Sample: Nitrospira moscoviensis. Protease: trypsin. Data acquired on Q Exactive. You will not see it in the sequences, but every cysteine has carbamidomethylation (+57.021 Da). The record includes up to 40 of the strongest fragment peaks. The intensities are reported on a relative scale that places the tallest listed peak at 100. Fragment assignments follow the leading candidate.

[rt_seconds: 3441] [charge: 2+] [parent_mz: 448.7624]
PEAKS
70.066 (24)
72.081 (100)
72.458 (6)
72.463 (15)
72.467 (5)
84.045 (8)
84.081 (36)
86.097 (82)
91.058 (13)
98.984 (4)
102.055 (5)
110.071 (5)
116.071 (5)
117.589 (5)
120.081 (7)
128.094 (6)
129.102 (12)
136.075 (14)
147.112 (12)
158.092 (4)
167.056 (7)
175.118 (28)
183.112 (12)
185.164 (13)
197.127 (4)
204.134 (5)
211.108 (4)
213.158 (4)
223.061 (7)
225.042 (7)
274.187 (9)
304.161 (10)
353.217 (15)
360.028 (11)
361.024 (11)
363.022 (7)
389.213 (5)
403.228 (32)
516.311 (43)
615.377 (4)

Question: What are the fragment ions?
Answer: 175.118 [y1], 304.161 [y2], 403.228 [y3], 516.311 [y4], 615.377 [y5], 158.092 [y1-NH3], 84.045 [a1], 185.164 [internal LV-CO], 213.158 [internal LV], 72.081 [V immonium], 86.097 [L/I immonium], 102.055 [E immonium]

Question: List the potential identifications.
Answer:
1) [Gln->pyro-Glu]-QGLVIVER (prob. 99%)

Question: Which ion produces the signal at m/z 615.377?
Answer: The peak at m/z 615.377 belongs to y5, i.e. the last 5 residues (VIVER), charge 1+.